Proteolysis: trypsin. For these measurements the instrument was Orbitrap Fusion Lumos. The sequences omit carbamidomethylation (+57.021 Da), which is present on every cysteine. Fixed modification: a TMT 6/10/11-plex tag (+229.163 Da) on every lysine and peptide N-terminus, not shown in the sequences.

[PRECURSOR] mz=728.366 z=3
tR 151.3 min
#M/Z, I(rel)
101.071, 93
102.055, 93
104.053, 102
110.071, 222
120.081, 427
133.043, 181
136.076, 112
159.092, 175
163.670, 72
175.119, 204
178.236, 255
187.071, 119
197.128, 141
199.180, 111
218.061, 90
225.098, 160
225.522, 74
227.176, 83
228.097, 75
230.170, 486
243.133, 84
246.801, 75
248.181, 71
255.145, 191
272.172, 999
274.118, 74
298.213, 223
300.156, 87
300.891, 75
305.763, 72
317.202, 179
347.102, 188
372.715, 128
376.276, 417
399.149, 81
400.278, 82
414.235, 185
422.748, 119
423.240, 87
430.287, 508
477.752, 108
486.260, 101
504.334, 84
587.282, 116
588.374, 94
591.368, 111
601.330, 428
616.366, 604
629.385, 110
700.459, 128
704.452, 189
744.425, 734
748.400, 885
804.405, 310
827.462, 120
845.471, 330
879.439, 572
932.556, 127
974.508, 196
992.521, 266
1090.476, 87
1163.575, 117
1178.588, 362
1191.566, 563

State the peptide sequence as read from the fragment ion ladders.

The neutral mass calculated from the precursor m/z 728.366 and charge 3+ is 2182.076 Da.

y ions in order from the C-terminus, measured from water plus a proton (19.018):
y1 175.119: +156.101 = R
y2 272.172: +97.053 = P
y 601.330: +329.158 = a gap of unknown composition
y 748.400: +147.070 = F
y 879.439: +131.039 = M
y 992.521: +113.082 = L/I
y 1178.588: +186.067 = a gap that may be W, or A + D, or E + G (this step gives no order)
Between the last y ion and the whole peptide (MH+): 1004.50 = a gap of unknown composition

With a proton (1.007) as the starting point, the b ladder from the N-terminus reads:
b1 317.202: +316.195 = S with the terminal +229.16
b2 430.287: +113.085 = L/I
b3 616.366: +186.079 = W
b4 744.425: +128.059 = Q
b5 845.471: +101.046 = T
b 1191.566: +346.095 = a gap that may be C(+57.02) + W (this step gives no order)

b 845.471 plus y 1178.588 differs from the neutral mass plus two protons by 160.03 = C(+57.02)

These steps get as far as SLWQTC<gap 186.067>LMF<gap 329.158>PR, leaving the gaps open. Leu and Ile weigh the same, so both are written L.

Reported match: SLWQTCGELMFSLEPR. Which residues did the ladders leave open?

GE weighs 186.064, for the gap of 186.067.
SLE weighs 329.159, for the gap of 329.158.
Calculated mass 2182.075 Da; observed 2182.076 Da.

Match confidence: secure, 99%
Assignments: {"175.119": "y1", "272.172": "y2", "601.330": "y5", "748.400": "y6", "879.439": "y7", "992.521": "y8", "1178.588": "y10", "317.202": "b1", "430.287": "b2", "616.366": "b3", "744.425": "b4", "845.471": "b5", "1191.566": "b8", "255.145": "y2-NH3", "974.508": "y8-H2O", "827.462": "b5-H2O", "588.374": "a3", "1163.575": "a8", "187.071": "int GE", "218.061": "int CG", "243.133": "int EL", "300.156": "int GEL", "347.102": "int CGE", "101.071": "immonium Q", "102.055": "immonium E", "104.053": "immonium M", "120.081": "immonium F", "133.043": "immonium C(cam)", "159.092": "immonium W", "230.170": "cleaved tag"}